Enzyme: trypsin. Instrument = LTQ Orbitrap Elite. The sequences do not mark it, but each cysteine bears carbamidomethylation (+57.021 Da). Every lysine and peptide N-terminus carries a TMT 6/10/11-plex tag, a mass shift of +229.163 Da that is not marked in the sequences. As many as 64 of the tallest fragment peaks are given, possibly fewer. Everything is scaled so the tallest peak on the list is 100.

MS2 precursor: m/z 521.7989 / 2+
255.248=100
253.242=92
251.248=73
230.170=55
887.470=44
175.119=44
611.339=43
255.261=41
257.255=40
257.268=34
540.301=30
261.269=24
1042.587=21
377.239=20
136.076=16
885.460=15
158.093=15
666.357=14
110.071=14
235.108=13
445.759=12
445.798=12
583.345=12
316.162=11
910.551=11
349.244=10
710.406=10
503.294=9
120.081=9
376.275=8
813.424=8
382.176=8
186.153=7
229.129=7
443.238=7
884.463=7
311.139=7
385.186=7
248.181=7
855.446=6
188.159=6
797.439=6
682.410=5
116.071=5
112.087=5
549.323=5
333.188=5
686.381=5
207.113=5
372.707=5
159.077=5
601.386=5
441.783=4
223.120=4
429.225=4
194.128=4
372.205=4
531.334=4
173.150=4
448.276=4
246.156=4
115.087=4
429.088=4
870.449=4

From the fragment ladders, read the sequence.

Neutral mass 1041.583 Da (precursor m/z 521.7989, 2+).

y ladder from the C-terminus, baseline water + proton = 19.018:
y1 175.119: +156.101 = R
y2 246.156: +71.037 = A
y3 333.188: +87.032 = S
y5 503.294: +170.106 = possibly A + V, or G + L/I
y6 666.357: +163.063 = Y
How far from the last y ion to MH+? 376.23 = F with the terminal +229.16

We read the b series from the N-terminus, starting from a proton (1.007):
b1 377.239: +376.232 = F with the terminal +229.16
b2 540.301: +163.062 = Y
b3 611.339: +71.038 = A
b4 710.406: +99.067 = V
b5 797.439: +87.033 = S
End of the b ladder to MH+ - H2O: 227.14 = possibly A + R, or L/I + N, or Q + V

The match is the peptide FYAVSAR. Its calculated mass is 1041.581 Da.

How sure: almost certain
Annotation: 112.087 -> Imm-R-NH3, 120.081 -> Imm-F, 136.076 -> Imm-Y, 158.093 -> y(1)-NH3, 175.119 -> y(1), 229.129 -> y(2)-NH3, 230.170 -> cleaved tag, 246.156 -> y(2), 316.162 -> y(3)-NH3, 333.188 -> y(3), 349.244 -> a(1), 377.239 -> b(1), 503.294 -> y(5), 540.301 -> b(2), 583.345 -> a(3), 611.339 -> b(3), 666.357 -> y(6), 682.410 -> a(4), 710.406 -> b(4), 797.439 -> b(5), 1042.587 -> p